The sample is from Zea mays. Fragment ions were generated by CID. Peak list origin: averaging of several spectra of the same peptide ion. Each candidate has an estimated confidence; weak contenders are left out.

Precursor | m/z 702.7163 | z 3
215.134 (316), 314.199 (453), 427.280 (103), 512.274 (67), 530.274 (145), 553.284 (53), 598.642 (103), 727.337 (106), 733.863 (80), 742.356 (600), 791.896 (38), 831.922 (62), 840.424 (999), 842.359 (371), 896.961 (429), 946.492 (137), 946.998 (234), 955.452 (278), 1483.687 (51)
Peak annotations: 727.337 y8, 842.359 y9 +N[Deamidated], 955.452 y10 +I, 1483.687 y15, 742.356 y15^2, 791.896 y16^2 +V, 840.424 y17^2 +P, 896.961 y18^2 +L, 946.492 y19^2 +V, 215.134 b2 +TL, 314.199 b3 +V, 427.280 b4 +L, 733.863 y15-17^2, 831.922 y17-17^2, 512.274 PVPAF internal, 946.998 y19^2 isotope
Matches:
1. TLVLPVPAFNVIN[Deamidated]GGSHAGNK, probability 0.90
Modifications: deamidation on N13; Monoisotopic mass: 2105.1269 Da; Bond coverage: 8 of 20; Protein: Enolase 1 (ENO1, P26301); Protein positions: 148-168